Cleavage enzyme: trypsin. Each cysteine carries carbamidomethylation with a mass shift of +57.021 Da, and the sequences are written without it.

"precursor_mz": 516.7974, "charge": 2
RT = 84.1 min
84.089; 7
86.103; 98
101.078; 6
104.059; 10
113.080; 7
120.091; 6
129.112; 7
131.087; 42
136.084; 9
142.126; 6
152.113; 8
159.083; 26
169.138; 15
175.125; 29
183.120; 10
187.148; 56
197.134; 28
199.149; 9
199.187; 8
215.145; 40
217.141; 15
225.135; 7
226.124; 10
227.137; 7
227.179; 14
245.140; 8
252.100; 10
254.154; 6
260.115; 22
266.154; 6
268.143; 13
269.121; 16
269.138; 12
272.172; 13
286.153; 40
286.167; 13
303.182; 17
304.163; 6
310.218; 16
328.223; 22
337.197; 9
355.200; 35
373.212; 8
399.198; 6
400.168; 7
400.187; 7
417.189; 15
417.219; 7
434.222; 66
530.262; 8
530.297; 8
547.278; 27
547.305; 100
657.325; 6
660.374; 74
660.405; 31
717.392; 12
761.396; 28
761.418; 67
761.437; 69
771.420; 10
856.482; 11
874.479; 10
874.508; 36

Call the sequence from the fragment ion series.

Charge 2+ and m/z 516.7974 put the neutral mass of the precursor at 1031.580 Da.

y ladder (C-terminus first), start = water + proton (19.018):
y1 175.125: +156.107 = R
y2 303.182: +128.057 = Q
y3 434.222: +131.040 = M
y4 547.305: +113.083 = L/I
y5 660.374: +113.069 = L/I
y6 761.437: +101.063 = T
y7 874.508: +113.071 = L/I
Last y ion to MH+: 158.08 = a gap, perhaps A + S, or G + T

b series read N-terminus first; origin at a proton (1.007):
b2 159.083: +158.076 = a gap, perhaps A + S, or G + T
b3 272.172: +113.089 = L/I
b4 373.212: +101.040 = T

Reading, N- to C-terminus: [gap 158.076]LTLLMQR (unresolved stretches are given as masses). Read L as L or I.

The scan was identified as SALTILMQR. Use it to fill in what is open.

158.076 Da is SA, whose residues add up to 158.069.
Whole peptide: calculated 1031.580 Da, measured 1031.580.

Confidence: very strong, 99%
Peak labels:
175.125	y1
303.182	y2
434.222	y3
547.305	y4
660.374	y5
761.437	y6
874.508	y7
159.083	b2
272.172	b3
373.212	b4
286.153	y2-NH3
417.189	y3-NH3
530.262	y4-NH3
254.154	b3-H2O
355.200	b4-H2O
131.087	a2
310.218	internal-LTI-H2O
328.223	internal-LTI
129.112	imm. R